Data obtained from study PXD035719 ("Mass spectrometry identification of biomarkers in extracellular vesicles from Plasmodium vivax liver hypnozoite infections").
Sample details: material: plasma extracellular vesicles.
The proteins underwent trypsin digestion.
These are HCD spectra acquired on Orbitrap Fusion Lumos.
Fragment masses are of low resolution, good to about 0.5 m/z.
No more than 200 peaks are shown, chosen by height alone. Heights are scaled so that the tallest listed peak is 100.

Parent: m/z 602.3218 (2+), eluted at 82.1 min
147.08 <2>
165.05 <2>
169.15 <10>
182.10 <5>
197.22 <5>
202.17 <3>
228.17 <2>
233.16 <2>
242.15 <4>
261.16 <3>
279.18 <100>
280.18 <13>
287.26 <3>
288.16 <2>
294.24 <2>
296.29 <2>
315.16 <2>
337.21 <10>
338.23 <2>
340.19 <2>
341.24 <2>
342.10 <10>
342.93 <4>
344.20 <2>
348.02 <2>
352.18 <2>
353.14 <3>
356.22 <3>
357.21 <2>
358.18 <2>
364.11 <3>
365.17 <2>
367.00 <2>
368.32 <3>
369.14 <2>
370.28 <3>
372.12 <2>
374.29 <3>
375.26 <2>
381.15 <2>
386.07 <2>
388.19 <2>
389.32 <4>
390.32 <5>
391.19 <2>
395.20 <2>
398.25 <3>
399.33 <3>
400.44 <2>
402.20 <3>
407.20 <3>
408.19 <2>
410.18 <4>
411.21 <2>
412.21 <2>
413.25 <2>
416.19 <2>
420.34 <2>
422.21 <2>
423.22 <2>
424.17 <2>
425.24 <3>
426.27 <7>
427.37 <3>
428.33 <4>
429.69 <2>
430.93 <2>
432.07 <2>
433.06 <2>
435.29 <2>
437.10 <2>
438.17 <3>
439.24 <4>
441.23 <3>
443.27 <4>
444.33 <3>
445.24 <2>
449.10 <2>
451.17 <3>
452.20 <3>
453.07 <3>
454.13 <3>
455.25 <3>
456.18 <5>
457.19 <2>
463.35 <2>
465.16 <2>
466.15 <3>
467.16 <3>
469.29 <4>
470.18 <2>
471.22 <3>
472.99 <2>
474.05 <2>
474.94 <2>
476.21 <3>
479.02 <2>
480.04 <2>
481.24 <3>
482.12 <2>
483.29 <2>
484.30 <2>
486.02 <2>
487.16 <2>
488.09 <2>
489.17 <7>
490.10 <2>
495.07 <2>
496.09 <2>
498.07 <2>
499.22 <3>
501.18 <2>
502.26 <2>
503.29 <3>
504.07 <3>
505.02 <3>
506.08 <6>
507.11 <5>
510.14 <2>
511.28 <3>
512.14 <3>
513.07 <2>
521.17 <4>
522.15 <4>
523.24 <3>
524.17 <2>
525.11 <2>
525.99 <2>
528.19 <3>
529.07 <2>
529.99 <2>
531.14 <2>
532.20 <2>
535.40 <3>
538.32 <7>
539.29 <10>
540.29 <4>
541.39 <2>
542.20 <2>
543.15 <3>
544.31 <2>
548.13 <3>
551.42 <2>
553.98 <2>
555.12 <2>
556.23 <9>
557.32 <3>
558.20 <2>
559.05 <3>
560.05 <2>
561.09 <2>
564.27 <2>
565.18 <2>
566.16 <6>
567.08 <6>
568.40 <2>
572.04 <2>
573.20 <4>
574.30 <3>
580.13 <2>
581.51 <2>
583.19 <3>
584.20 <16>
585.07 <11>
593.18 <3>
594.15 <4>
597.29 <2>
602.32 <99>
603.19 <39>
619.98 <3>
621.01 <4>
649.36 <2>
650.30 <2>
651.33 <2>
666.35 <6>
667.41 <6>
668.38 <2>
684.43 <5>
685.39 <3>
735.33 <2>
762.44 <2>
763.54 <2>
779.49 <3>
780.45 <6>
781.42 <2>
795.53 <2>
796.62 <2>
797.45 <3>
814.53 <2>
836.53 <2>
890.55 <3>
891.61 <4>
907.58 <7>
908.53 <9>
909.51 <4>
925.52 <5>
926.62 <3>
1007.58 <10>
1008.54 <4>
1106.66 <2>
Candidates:
* PVGNTVFDLNK, probability 90%
PTMs: none | Matched intensity: 7% | Bond coverage: 6 of 10 | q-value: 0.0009 | Termini: one end was not made by the enzyme
Fragment ions:
169.15  a(2)+
1007.58  y(9)+
489.17  y(4)+
197.22  b(2)+
925.52  b(9)-H2O+
469.29  b(5)+
1008.54  y(9)+ 13C
261.16  y(2)+
374.29  y(3)+
926.62  b(9)-H2O+ 13C
1106.66  y(10)+
490.10  y(4)+ 13C
470.18  b(5)+ 13C